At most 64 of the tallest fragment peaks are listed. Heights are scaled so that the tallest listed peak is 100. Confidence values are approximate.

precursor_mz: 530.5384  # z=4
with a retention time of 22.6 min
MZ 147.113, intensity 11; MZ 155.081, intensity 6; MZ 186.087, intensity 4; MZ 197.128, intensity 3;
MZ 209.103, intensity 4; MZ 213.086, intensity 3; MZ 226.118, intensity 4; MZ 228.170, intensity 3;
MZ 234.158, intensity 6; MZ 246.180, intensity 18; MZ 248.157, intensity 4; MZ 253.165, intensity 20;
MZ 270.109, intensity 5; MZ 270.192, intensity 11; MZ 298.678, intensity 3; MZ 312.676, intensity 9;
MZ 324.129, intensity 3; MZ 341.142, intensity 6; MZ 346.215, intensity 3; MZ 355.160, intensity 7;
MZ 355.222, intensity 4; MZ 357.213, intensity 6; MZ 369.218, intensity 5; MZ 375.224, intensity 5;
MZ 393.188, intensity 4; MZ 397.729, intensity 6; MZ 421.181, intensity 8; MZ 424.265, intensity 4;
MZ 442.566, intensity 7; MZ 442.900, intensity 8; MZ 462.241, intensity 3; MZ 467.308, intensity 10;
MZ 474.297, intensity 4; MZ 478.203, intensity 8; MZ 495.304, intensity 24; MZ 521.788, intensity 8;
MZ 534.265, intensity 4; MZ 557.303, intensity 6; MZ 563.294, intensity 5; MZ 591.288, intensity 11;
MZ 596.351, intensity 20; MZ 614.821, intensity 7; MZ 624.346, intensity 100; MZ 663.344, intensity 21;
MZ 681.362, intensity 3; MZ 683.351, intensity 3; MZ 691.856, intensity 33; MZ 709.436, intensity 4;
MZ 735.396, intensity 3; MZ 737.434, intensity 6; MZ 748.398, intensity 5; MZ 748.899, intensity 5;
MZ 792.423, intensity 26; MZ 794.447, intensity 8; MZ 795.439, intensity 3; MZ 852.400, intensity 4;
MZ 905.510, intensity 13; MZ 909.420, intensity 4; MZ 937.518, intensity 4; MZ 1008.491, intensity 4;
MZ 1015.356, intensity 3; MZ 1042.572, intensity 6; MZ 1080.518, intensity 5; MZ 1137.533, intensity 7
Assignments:
147.113: y1
246.180: y2
375.224: y3
474.297: y4
735.396: y6
792.423: y7
905.510: y8
1042.572: y9
521.788: y9++
557.303: y10++
614.821: y11++
663.344: y12++
442.566: y12+++
691.856: y13++
748.398: y14++
270.192: b2
424.265: b4
495.304: b5
248.157: b5++
624.346: b6
312.676: b6++
737.434: b7
369.218: b7++
794.447: b8
397.729: b8++
228.170: y2-H2O
357.213: y3-H2O
253.165: b2-NH3
467.308: a5
596.351: a6
709.436: a7
155.081: int(PG)
209.103: int(AH)
213.086: int(PD)
226.118: int(PGA)
270.109: int(GPD)
324.129: int(DAH)
341.142: int(GPDA)
355.160: int(PGAE)
421.181: int(PDAH)
534.265: int(PDAHI)
591.288: int(PDAHIG)
442.900: y12+++ isotope
748.899: y14++ isotope
Sequences that fit:
* LRPGAEIGPDAHIGNFVEVK | 0.99
Mods: none
Backbone bonds with an ion: 16 of 19
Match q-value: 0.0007
From protein: Bifunctional protein GlmU (glmU, B8GYT1)
Protein positions: 325-344
Organism: Caulobacter vibrioides

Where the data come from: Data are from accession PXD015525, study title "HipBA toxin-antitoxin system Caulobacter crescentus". The sample material stems from Caulobacter vibrioides NA1000. Experimental condition: strain: NA1000; material: cells; genotype: wild type; time: exponential phase; medium: PYE; extract: SCX fraction, IMAC phosphopeptide enrichment. The digestion used trypsin. Acquisition details: instrument Q Exactive, fragmentation HCD.